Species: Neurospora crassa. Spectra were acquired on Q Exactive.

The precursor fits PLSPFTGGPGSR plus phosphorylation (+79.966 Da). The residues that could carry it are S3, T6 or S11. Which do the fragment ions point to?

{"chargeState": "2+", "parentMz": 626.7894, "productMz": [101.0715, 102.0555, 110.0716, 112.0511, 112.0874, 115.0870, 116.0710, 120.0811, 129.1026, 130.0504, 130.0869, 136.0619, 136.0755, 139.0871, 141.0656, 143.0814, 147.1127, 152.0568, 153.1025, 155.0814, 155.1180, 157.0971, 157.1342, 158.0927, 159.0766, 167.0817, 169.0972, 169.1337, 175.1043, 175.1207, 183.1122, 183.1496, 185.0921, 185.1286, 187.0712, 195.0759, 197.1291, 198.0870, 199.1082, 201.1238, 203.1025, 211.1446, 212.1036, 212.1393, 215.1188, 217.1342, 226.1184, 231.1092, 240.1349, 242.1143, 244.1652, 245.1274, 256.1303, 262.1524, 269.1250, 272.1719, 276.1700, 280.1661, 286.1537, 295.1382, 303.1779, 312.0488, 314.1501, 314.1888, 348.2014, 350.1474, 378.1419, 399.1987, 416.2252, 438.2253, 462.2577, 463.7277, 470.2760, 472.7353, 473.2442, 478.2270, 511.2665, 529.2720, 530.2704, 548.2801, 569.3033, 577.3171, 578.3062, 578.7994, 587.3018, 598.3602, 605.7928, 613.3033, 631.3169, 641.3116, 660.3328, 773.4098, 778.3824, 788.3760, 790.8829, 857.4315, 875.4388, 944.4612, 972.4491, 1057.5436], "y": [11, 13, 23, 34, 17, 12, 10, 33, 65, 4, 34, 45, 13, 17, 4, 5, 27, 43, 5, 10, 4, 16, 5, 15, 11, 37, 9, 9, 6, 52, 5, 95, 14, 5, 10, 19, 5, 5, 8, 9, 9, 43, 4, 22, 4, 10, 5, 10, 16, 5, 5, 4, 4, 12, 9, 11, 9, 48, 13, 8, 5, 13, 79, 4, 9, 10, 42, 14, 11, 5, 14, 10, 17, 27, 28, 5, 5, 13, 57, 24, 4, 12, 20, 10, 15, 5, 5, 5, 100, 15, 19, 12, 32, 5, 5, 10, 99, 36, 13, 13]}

Looking at b3+ at 378.1419, y7+ at 631.3169 and y9+ at 875.4388, the match is with S3, not with T6. Fits S3, not S11: y6+ at 530.2704, y7+ at 631.3169 and y9+ at 875.4388. Site = S3; peptide = PLS(ph)PFTGGPGSR.

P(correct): 99%
Fragment annotation:
mz,ion
112.0874,imm(R-NH3)
120.0811,imm(F)
141.0656,int. TG-H2O
155.0814,int. GP
158.0927,y1-NH3+
159.0766,int. TG
175.1207,y1+
183.1496,a2+
211.1446,b2+
212.1036,int. GGP
242.1143,int. PGS
245.1274,y2-NH3+
262.1524,y2+
269.1250,int. GGPG
280.1661,b3-H3PO4+
350.1474,a3+
378.1419,b3+
399.1987,y4-NH3+
416.2252,y4+
438.2253,y9++
472.7353,y10-H3PO4++
473.2442,y5+
529.2720,y11-H3PO4++
530.2704,y6+
613.3033,y7-H2O+
631.3169,y7+
778.3824,y8+
857.4315,y9-H2O+
875.4388,y9+
944.4612,y10-H3PO4+
1057.5436,y11-H3PO4+